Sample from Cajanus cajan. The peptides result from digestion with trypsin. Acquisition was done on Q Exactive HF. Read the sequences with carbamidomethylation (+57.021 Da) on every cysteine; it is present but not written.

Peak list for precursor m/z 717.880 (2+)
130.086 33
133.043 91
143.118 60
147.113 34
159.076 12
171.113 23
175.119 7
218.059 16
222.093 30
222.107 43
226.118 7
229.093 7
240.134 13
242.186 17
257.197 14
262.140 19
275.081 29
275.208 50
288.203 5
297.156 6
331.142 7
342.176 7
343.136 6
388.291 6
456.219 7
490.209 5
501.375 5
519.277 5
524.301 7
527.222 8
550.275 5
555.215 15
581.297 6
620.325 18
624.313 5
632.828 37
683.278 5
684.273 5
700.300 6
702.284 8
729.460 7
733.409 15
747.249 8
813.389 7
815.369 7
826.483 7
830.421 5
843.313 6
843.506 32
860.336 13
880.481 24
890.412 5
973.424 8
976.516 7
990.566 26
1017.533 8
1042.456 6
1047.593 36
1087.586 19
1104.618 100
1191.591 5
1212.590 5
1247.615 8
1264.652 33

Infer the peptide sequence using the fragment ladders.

The neutral mass calculated from the precursor m/z 717.880 and charge 2+ is 1433.745 Da.

y series | from C-terminus | start H2O + H+ (19.018):
y1 147.113: +128.095 = K
y2 275.208: +128.095 = K
y3 388.291: +113.083 = L/I
y4 501.375: +113.084 = L/I
y6 729.460: +228.085 = a gap (could be M + P, or N + N, in either order)
y7 843.506: +114.046 = N
y8 990.566: +147.060 = F
y9 1047.593: +57.027 = G
y10 1104.618: +57.025 = G
y11 1264.652: +160.034 = C(+57.02)
Interval from the last y ion to the full peptide (MH+): 170.10 = a gap (could be A + V, or G + L/I, in either order)

b ions in order from the N-terminus, measured from a proton (1.007):
b2 171.113: +170.106 = a gap (could be A + V, or G + L/I, in either order)
b3 331.142: +160.029 = C(+57.02)

So far the sequence reads (170.106 Da)CGGFN(228.085 Da)LLKK, with masses in place of the unread parts. L is written for L/I.

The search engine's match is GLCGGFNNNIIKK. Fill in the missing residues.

- GL: calculated 170.106, observed 170.106
- NN: calculated 228.086, observed 228.085
Its calculated mass is 1433.745 Da, and the precursor gives 1433.745.

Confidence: 99%
Fragment annotation:
y1-NH3: 130.086
Imm-C(cam): 133.043
a2: 143.118
y1: 147.113
b2: 171.113
internal CG: 218.059
internal NN: 229.093
internal IK: 242.186
y2-H2O: 257.197
internal CGG: 275.081
y2: 275.208
b3: 331.142
internal NNI: 342.176
internal NNN: 343.136
y3: 388.291
internal NNNI: 456.219
y4: 501.375
y9^2: 524.301
y11-NH3^2: 624.313
y11^2: 632.828
y6: 729.460
y7-NH3: 826.483
y7: 843.506
y8: 990.566
y9: 1047.593
y10-NH3: 1087.586
y10: 1104.618
y11-NH3: 1247.615
y11: 1264.652
Further peaks fit a co-eluting peptide: SADGSHFLTGSLDK, 2+, precursor 717.85. Ions: b2 159.076, y2 262.140, y5 519.277, b6 555.215, y6 620.325, b7 702.284, y7 733.409, b8 815.369, y8 880.481, y9 1017.533